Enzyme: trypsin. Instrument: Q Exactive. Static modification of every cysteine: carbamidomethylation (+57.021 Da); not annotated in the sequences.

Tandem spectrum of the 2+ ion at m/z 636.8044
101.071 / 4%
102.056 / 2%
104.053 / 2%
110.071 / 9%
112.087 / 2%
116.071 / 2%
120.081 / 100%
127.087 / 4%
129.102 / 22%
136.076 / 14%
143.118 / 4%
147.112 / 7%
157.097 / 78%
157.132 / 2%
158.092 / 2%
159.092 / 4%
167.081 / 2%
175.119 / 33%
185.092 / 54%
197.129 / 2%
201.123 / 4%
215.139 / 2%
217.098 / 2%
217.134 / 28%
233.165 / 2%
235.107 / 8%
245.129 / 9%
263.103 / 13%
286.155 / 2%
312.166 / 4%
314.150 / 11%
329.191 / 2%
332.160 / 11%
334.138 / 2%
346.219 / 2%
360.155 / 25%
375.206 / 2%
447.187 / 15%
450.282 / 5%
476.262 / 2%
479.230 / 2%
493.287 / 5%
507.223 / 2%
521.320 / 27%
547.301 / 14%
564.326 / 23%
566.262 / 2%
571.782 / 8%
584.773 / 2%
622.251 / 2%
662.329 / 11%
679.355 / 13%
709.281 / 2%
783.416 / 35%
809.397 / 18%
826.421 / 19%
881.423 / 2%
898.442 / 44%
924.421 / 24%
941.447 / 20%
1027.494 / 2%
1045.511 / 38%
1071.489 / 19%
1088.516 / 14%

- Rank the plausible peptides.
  {"SPFDFDAFK[Carbamyl]R": "90%"}

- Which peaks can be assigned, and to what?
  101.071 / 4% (unknown)
102.056 / 2% (unknown)
104.053 / 2% (unknown)
110.071 / 9% (unknown)
112.087 / 2% (imm. R-NH3)
116.071 / 2% (unknown)
120.081 / 100% (imm. F)
127.087 / 4% (unknown)
129.102 / 22% (unknown)
136.076 / 14% (unknown)
143.118 / 4% (unknown)
147.112 / 7% (unknown)
157.097 / 78% (a2)
157.132 / 2% (unknown)
158.092 / 2% (y1-NH3)
159.092 / 4% (unknown)
167.081 / 2% (b2-H2O)
175.119 / 33% (y1)
185.092 / 54% (b2)
197.129 / 2% (unknown)
201.123 / 4% (unknown)
215.139 / 2% (unknown)
217.098 / 2% (unknown)
217.134 / 28% (internal PF-CO)
233.165 / 2% (unknown)
235.107 / 8% (internal FD-CO)
245.129 / 9% (internal PF)
263.103 / 13% (internal FD)
286.155 / 2% (unknown)
312.166 / 4% (unknown)
314.150 / 11% (b3-H2O)
329.191 / 2% (y2-NH3)
332.160 / 11% (b3)
334.138 / 2% (internal FDA)
346.219 / 2% (y2)
360.155 / 25% (internal PFD)
375.206 / 2% (unknown)
447.187 / 15% (b4)
450.282 / 5% (unknown)
476.262 / 2% (y3-NH3)
479.230 / 2% (unknown)
493.287 / 5% (y3)
507.223 / 2% (internal PFDF)
521.320 / 27% (unknown)
547.301 / 14% (y4-NH3)
564.326 / 23% (y4)
566.262 / 2% (unknown)
571.782 / 8% (unknown)
584.773 / 2% (y9-NH3 2+)
622.251 / 2% (internal PFDFD)
662.329 / 11% (y5-NH3)
679.355 / 13% (y5)
709.281 / 2% (b6)
783.416 / 35% (unknown)
809.397 / 18% (y6-NH3)
826.421 / 19% (y6)
881.423 / 2% (unknown)
898.442 / 44% (unknown)
924.421 / 24% (y7-NH3)
941.447 / 20% (y7)
1027.494 / 2% (unknown)
1045.511 / 38% (unknown)
1071.489 / 19% (y8-NH3)
1088.516 / 14% (y8)

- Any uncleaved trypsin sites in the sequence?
  There are none.

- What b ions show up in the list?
  b2, b3, b4 and b6.

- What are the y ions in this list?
  y1, y2, y3, y4, y5, y6, y7 and y8.

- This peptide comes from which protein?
  Elongation factor-1 gamma (DPMN_094530, A0A9D4L4W7), residues 210 to 219.